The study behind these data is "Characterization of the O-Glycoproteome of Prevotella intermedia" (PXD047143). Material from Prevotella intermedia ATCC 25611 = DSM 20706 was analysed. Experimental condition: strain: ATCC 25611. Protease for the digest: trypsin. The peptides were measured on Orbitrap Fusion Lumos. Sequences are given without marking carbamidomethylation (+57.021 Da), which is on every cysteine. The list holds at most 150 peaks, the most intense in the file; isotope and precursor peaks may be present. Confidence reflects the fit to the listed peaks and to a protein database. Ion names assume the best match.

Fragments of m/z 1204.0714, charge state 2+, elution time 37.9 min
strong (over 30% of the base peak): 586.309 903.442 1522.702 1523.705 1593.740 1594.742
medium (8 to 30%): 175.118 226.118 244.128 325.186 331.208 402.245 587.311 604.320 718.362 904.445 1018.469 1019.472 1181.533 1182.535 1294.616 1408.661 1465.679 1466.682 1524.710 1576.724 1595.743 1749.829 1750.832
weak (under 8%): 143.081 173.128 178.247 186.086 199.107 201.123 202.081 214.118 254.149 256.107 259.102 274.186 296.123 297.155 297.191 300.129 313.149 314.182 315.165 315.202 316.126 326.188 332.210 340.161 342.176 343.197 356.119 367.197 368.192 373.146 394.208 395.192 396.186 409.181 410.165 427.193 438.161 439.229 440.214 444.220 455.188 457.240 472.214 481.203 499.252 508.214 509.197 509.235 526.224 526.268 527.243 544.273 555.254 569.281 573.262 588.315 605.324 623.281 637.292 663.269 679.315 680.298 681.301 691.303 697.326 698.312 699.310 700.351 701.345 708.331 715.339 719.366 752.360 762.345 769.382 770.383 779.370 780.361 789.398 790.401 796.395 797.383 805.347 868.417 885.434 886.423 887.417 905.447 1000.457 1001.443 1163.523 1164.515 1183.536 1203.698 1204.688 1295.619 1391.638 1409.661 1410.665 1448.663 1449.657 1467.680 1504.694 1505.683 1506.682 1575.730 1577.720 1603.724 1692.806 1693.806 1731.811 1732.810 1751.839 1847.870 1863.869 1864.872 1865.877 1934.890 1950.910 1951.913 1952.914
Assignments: 175.12 = y1 +R, 274.19 = y2 +V, 331.21 = y3 +G, 402.25 = y4 +A, 604.32 = y5 +W[Oxidation], 718.36 = y6 +N, 789.40 = y7 +A, 903.44 = y8 +N, 1018.47 = y9 +D, 1181.53 = y10 +Y, 1294.62 = y11 +L, 1408.66 = y12 +N, 1465.68 = y13 +G, 1522.70 = y14 +G, 1593.74 = y15 +A, 1692.81 = y16 +V, 1749.83 = y17 +G, 1863.87 = y18 +N, 1950.91 = y19 +S, 143.08 = b2 +AA, 244.13 = b3 +T, 343.20 = b4 +V, 457.24 = b5 +N, 544.27 = b6 +S, 715.34 = b8 +NG, 885.43 = b10 +VA, 1504.69 = b16, 314.18 = y3-NH3, 886.42 = y8-NH3, 1000.46 = y9-H2O, 1001.44 = y9-NH3, 1163.52 = y10-H2O, 1164.52 = y10-NH3, 1391.64 = y12-NH3, 1448.66 = y13-NH3, 1505.68 = y14-NH3, 1575.73 = y15-H2O, 1576.72 = y15-NH3, 1731.81 = y17-H2O, 1732.81 = y17-NH3, 226.12 = b3-H2O, 325.19 = b4-H2O, 439.23 = b5-H2O, 440.21 = b5-NH3, 527.24 = b6-NH3, 697.33 = b8-H2O, 698.31 = b8-NH3, 796.40 = b9-H2O, 868.42 = b10-NH3, 315.20 = a4, 173.13 = int. TV-CO, 186.09 = int. NA, 201.12 = int. TV, 202.08 = int. NS, 214.12 = int. VN, 259.10 = int. SNG, 297.16 = int. TVN-H2O, 300.13 = int. NAN, 315.17 = int. TVN, 316.13 = int. NSN, 342.18 = int. NGVA, 373.15 = int. NSNG, 326.19 = b4-H2O isotope, 332.21 = y3 isotope, 605.32 = y5 isotope, 699.31 = b8-NH3 isotope, 719.37 = y6 isotope, 790.40 = y7 isotope, 904.45 = y8 isotope, 905.45 = y8 2nd isotope, 1019.47 = y9 isotope, 1182.54 = y10 isotope, 1183.54 = y10 2nd isotope, 1295.62 = y11 isotope, 1409.66 = y12 isotope, 1410.67 = y12 2nd isotope, 1449.66 = y13-NH3 isotope, 1466.68 = y13 isotope, 1467.68 = y13 2nd isotope, 1506.68 = y14-NH3 isotope, 1523.71 = y14 isotope, 1524.71 = y14 2nd isotope, 1577.72 = y15-NH3 isotope, 1594.74 = y15 isotope, 1595.74 = y15 2nd isotope, 1693.81 = y16 isotope, 1750.83 = y17 isotope, 1751.84 = y17 2nd isotope, 1864.87 = y18 isotope, 1865.88 = y18 2nd isotope, 1951.91 = y19 isotope, 1952.91 = y19 2nd isotope
First choice: AATVNSNGVAGGNLYDNANW[Oxidation]AGVR
Confidence: 90%
Modifications: oxidation on W20; Chemical formula: C101H155N33O36; Calculated mass: 2406.1312 Da; Error: -1.2 ppm; Matched intensity: 72%; Cleavages seen: 22 of 23; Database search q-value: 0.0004; Neutral mass: 2406.128 Da; Residues the ladder does not order: none